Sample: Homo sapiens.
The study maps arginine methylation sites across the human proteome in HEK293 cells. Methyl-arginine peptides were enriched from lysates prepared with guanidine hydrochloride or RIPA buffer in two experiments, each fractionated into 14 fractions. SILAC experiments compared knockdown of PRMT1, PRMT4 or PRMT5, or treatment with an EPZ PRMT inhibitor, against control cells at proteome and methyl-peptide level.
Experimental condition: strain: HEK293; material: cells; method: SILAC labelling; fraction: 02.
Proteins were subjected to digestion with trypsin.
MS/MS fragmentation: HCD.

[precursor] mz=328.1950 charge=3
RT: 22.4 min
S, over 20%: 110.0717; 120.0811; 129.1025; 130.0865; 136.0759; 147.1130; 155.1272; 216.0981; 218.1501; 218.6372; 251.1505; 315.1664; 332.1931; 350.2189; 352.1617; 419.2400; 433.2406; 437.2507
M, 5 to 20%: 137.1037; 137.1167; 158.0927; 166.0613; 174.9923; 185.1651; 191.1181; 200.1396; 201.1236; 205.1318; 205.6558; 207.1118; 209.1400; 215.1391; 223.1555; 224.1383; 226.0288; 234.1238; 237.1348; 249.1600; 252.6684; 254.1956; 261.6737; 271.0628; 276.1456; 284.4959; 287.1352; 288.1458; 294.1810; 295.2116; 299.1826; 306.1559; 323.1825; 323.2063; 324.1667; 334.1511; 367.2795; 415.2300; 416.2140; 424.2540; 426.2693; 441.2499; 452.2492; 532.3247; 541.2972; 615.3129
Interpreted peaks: {"110.07": "immonium H", "129.10": "y1-H2O+", "130.09": "y1-NH3+", "147.11": "y1+", "200.14": "y2-H2O+", "201.12": "y2-NH3+", "209.14": "int HV-CO", "215.14": "int IT", "216.10": "int TN", "218.15": "y2+", "223.16": "a2+", "237.13": "int HV", "251.15": "b2+", "287.14": "int TNA", "306.16": "int HVS-H2O", "315.17": "y3-NH3+", "324.17": "int HVS", "332.19": "y3+", "350.22": "b3+", "415.23": "y4-H2O+", "416.21": "y4-NH3+", "419.24": "b4-H2O+", "433.24": "y4+", "437.25": "b4+", "532.32": "b5-H2O+"}
Top candidate: LHVSITNAK, probability 99%
Modifications: none; Molecular formula: C43H75N13O13; Monoisotopic mass: 981.5607 Da; Precursor error: +2.5 ppm; Observed mass: 981.563 Da; Residues the ladder does not order: L1-H2